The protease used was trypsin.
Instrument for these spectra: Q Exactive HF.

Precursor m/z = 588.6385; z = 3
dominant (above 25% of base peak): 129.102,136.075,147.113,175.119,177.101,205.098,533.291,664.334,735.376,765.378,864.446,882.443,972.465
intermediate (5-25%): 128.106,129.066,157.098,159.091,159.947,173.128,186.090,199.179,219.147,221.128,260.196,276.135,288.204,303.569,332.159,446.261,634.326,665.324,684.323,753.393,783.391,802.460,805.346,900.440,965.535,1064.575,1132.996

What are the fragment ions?
147.11 = y1 +K, 260.20 = y2 +L, 446.26 = y4 +GE, 533.29 = y5 +S, 664.33 = y6 +M, 765.38 = y7 +T, 864.45 = y8 +V, 753.39 = b7, 900.44 = b8 +F, 129.10 = y1-H2O, 634.33 = b6-H2O, 735.38 = b7-H2O, 882.44 = b8-H2O

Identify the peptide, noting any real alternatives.
NVHSTLTFVTMSGELK, probability 99%